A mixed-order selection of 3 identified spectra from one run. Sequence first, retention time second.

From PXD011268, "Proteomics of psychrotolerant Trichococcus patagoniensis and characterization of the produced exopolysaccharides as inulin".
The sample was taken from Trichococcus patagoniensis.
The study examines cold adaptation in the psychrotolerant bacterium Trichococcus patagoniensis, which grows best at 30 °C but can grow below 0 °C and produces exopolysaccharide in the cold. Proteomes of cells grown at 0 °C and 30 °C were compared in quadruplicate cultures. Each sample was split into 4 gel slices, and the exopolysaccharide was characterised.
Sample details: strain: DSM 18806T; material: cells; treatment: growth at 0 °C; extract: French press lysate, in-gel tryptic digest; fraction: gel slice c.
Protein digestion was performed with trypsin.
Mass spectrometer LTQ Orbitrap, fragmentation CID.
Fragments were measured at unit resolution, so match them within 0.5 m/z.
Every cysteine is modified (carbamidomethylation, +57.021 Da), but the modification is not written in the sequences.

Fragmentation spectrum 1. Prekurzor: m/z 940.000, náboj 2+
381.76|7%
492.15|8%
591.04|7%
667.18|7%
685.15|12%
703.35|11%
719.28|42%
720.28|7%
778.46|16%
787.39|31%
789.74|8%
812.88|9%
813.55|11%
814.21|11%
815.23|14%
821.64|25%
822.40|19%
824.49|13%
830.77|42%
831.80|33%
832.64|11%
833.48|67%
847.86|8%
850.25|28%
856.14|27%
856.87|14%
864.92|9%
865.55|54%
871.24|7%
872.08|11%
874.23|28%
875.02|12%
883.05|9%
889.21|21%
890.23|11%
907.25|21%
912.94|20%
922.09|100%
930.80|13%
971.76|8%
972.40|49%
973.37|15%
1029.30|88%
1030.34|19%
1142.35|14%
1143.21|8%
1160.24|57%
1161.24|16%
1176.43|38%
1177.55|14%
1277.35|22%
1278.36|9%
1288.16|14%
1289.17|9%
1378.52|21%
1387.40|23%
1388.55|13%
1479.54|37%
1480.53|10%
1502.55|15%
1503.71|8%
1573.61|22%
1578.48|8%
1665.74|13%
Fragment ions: y(5) (492.15) | y(6) (591.04) | y(7) (719.28) | y(10) (972.40) | y(11) (1029.30) | y(12) (1176.43) | y(13) (1277.35) | y(14) (1378.52) | y(15) (1479.54) | y(16)^2 (789.74) | y(17) (1665.74) | y(17)^2 (833.48) | y(18)^2 (883.05) | b(8) (850.25) | b(9) (907.25) | b(15) (1502.55) | b(16) (1573.61) | b(16)^2 (787.39) | b(17)^2 (830.77) | b(7)-H2O (685.15) | b(9)-H2O (889.21) | b(12)-H2O (1142.35) | prec-H2O^2 (930.80) | y(7) M+1 (720.28) | y(10) M+1 (973.37) | y(11) M+1 (1030.34) | b(12)-H2O M+1 (1143.21) | y(12) M+1 (1177.55) | y(13) M+1 (1278.36) | y(15) M+1 (1480.53) | b(15) M+1 (1503.71)
Peptide call: NVSVTTTFGPGVKVDASSL
Reliability: 99%
Not ruled out: none close
Eluted at 36.1 min

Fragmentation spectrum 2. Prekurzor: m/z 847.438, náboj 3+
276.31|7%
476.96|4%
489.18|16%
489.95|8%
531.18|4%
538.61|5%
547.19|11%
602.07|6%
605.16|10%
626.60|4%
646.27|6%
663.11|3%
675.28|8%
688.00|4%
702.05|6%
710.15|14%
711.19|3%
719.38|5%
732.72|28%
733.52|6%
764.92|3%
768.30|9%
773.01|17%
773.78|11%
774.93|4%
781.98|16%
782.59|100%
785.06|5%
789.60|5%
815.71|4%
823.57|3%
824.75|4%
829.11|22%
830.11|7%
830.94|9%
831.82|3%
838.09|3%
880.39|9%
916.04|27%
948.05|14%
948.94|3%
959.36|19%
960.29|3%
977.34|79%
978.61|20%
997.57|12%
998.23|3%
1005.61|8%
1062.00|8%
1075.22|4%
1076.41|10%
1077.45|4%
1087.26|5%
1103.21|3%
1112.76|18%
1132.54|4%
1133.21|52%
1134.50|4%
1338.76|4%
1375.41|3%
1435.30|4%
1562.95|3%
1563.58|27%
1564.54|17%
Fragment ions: y(5) (547.19) | y(6) (710.15) | y(8) (880.39) | y(9) (977.34) | y(10) (1076.41) | y(10)^2 (538.61) | y(17)^2 (948.05) | y(18)^2 (1005.61) | y(19)^2 (1062.00) | y(20)^2 (1112.76) | b(5) (531.18) | b(6) (646.27) | b(9) (959.36) | b(10) (1087.26) | b(12)^2 (675.28) | b(13)^2 (732.72) | b(14) (1563.58) | b(14)^2 (782.59) | b(15)^2 (830.94) | b(17)^2 (916.04) | b(18)^2 (997.57) | b(21)^2 (1133.21) | b(8)-NH3 (829.11) | y(9)^2 or b(13)^3 (489.18) | y(6) M+1 (711.19) | b(8)-NH3 M+1 (830.11) | y(10) M+1 (1077.45) | b(14) M+1 (1564.54)
Peptide call: STKTLDEALKDFDVPGIYGVDTR
Reliability: 99%
Not ruled out: none close
Eluted at 44.5 min

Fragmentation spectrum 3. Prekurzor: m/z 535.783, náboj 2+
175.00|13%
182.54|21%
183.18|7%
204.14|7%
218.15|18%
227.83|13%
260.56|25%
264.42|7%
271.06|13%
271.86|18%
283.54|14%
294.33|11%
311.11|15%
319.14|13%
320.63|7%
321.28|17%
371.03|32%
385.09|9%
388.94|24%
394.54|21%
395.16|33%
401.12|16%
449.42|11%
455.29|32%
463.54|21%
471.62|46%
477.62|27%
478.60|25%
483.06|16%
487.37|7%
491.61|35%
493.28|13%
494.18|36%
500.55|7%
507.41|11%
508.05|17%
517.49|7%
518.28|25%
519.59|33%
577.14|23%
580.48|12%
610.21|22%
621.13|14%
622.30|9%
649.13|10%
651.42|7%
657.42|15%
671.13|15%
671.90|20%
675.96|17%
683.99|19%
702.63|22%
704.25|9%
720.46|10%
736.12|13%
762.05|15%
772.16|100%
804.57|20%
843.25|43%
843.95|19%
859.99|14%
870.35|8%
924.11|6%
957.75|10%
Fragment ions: y(3) (395.16) | y(4) (494.18) | y(6) (772.16) | y(7) (843.25) | y(8)^2 (471.62) | b(6) (577.14) | a(4) (271.06)
Peptide call: AGVADYVTFK
Reliability: 99%
Not ruled out: none close
Eluted at 31.7 min